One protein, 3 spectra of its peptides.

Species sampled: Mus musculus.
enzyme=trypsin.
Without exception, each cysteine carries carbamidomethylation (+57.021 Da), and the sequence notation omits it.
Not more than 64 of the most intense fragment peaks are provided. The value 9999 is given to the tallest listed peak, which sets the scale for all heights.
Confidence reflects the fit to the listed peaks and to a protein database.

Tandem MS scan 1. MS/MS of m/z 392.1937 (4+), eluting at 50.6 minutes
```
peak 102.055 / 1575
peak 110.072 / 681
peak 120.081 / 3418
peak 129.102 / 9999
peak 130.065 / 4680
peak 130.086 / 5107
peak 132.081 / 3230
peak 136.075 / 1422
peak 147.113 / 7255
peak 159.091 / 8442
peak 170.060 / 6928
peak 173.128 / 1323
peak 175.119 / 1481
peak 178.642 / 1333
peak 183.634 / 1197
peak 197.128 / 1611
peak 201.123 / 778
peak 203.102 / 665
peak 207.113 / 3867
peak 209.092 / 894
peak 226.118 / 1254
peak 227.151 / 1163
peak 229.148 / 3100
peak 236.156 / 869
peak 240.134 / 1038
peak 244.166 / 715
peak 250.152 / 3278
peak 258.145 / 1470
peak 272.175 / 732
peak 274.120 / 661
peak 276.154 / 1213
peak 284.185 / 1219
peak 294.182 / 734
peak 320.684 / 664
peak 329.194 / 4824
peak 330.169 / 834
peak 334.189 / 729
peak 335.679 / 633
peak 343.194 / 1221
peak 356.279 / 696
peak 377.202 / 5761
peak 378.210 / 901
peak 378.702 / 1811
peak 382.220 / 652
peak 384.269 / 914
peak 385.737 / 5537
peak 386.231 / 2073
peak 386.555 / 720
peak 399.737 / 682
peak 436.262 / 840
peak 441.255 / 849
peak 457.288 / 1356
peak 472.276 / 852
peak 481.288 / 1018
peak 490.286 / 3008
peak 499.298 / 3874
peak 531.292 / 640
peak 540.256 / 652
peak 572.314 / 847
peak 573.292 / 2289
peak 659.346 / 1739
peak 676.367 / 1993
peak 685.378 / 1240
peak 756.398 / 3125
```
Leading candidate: WSFM[Oxidation]NKPSDGRPK
How sure: near certain
Fragment assignments: [(120.081, "immonium F"), (129.102, "y1-H2O+"), (130.086, "y1-NH3+"), (147.113, "y1+"), (159.091, "immonium W"), (229.148, "y4++"), (244.166, "y2+"), (274.120, "b2+"), (378.702, "y7++"), (457.288, "y4+"), (572.314, "y5+"), (573.292, "y10++"), (659.346, "y6+"), (756.398, "y7+")]

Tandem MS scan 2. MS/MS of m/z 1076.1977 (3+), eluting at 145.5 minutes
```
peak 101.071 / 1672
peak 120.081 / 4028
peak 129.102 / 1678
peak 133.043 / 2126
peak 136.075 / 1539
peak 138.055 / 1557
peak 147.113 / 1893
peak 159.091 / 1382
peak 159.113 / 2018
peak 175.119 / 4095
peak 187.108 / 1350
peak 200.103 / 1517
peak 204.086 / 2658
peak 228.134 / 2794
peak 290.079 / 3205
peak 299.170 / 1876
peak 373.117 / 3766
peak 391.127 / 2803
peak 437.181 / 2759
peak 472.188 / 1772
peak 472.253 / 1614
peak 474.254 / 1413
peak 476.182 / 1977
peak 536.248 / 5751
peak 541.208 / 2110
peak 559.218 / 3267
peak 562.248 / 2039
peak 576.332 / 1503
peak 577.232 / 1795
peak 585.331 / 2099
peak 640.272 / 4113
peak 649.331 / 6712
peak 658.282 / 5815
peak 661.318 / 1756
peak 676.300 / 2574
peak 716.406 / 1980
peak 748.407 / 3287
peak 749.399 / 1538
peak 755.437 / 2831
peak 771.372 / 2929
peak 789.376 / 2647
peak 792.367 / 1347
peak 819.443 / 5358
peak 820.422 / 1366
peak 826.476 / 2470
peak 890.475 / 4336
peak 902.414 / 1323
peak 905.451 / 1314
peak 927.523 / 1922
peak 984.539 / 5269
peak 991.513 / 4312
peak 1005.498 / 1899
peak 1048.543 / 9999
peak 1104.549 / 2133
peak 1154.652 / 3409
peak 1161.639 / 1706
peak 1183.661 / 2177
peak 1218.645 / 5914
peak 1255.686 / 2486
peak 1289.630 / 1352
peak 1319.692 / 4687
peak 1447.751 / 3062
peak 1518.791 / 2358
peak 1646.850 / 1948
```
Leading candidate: SVCETVLMDFDALVQAQTGLGTAAVIVM[Oxidation]DR
How sure: near certain
Fragment assignments: [(101.071, "immonium Q"), (120.081, "immonium F"), (133.043, "immonium C(cam)"), (159.113, "a2+"), (175.119, "y1+"), (187.108, "b2+"), (200.103, "internal QA"), (228.134, "internal VQ"), (290.079, "internal CE"), (299.170, "internal VQA"), (373.117, "internal CET-H2O"), (391.127, "internal CET"), (437.181, "y3+"), (472.253, "y4-CH4SO+"), (476.182, "b4+"), (536.248, "y4+"), (559.218, "b5-H2O+"), (577.232, "b5+"), (585.331, "y5-CH4SO+"), (649.331, "y5+"), (658.282, "b6-H2O+"), (676.300, "b6+"), (748.407, "y6+"), (755.437, "y7-CH4SO+"), (771.372, "b7-H2O+"), (789.376, "b7+"), (819.443, "y7+"), (826.476, "y8-CH4SO+"), (890.475, "y8+"), (902.414, "b8-H2O+"), (927.523, "y9-CH4SO+"), (984.539, "y10-CH4SO+"), (991.513, "y9+"), (1048.543, "y10+"), (1154.652, "y12-CH4SO+"), (1161.639, "y11+"), (1218.645, "y12+"), (1319.692, "y13+"), (1447.751, "y14+"), (1518.791, "y15+"), (1646.850, "y16+")]

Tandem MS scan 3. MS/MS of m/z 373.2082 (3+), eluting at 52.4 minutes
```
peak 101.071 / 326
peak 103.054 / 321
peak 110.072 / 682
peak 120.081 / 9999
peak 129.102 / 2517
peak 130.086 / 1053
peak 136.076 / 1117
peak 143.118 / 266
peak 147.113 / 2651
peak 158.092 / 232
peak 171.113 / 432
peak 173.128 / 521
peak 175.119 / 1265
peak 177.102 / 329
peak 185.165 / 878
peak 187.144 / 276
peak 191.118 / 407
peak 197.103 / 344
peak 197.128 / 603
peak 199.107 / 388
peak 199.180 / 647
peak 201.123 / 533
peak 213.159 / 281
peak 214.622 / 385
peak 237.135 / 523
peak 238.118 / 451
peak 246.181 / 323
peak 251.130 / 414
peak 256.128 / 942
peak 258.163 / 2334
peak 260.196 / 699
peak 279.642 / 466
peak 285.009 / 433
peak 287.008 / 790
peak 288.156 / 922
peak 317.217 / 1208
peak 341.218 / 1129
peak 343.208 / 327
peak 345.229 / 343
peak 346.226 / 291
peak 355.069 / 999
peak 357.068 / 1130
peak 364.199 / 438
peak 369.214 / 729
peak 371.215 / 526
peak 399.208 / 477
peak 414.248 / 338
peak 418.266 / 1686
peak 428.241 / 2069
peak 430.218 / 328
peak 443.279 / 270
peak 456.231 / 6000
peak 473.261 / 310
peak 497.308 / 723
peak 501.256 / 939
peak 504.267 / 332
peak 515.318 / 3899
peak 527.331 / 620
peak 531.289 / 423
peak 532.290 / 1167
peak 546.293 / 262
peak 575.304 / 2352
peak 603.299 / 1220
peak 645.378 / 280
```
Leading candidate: GRGGAGFPTGLK
How sure: near certain
Fragment assignments: [(120.081, "immonium F"), (129.102, "y1-H2O+"), (130.086, "y1-NH3+"), (143.118, "internal GL-CO"), (147.113, "y1+"), (171.113, "internal GL"), (197.103, "b2-NH3+"), (199.107, "internal PT"), (201.123, "y4-NH3++"), (238.118, "internal PTG-H2O"), (256.128, "internal PTG"), (258.163, "y5++"), (260.196, "y2+"), (317.217, "y3+"), (369.214, "internal PTGL"), (371.215, "a5+"), (399.208, "b5+"), (418.266, "y4+"), (456.231, "b6+"), (497.308, "y5-H2O+"), (515.318, "y5+"), (575.304, "a7+"), (603.299, "b7+")]

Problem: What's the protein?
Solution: NADH dehydrogenase [ubiquinone] flavoprotein 1, mitochondrial (Ndufv1, Q91YT0).

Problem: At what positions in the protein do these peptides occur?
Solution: GRGGAGFPTGLK (87-98), WSFMNKPSDGRPK (99-111), SVCETVLMDFDALVQAQTGLGTAAVIVMDR (330-359).

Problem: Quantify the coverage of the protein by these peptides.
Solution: 55 of 464 residues covered (12%).